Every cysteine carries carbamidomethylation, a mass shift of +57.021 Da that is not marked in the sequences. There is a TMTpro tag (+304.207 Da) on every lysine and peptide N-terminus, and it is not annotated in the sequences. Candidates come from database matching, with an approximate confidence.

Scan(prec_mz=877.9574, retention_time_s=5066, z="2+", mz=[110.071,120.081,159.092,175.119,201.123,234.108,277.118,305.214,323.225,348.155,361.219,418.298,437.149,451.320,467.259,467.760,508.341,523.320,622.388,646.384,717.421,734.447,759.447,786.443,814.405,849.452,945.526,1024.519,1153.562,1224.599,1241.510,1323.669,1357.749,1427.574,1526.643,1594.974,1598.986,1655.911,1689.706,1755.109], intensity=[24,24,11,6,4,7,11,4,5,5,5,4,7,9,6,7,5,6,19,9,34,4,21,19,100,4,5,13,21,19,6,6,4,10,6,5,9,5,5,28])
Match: INNACFEAVVVTN
ID confidence: confident
Elemental formula: C70[13C]7H124N18[15N]2O24S | Matched intensity: 31% | Bonds covered: 8 of 12
Ions assigned:
imm. F	120.081
y2	234.108
intact tag	305.214
int. FEA	348.155
b1	418.298
int. CFE	437.149
b3	646.384
b4	717.421
b6	1024.519
b7	1153.562
b8	1224.599
b9	1323.669

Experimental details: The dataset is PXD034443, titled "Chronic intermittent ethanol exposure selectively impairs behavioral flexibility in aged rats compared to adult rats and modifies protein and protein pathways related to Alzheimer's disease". Organism(s): Rattus norvegicus. Protease: trypsin. The experiment used Q Exactive HF as its mass spectrometer.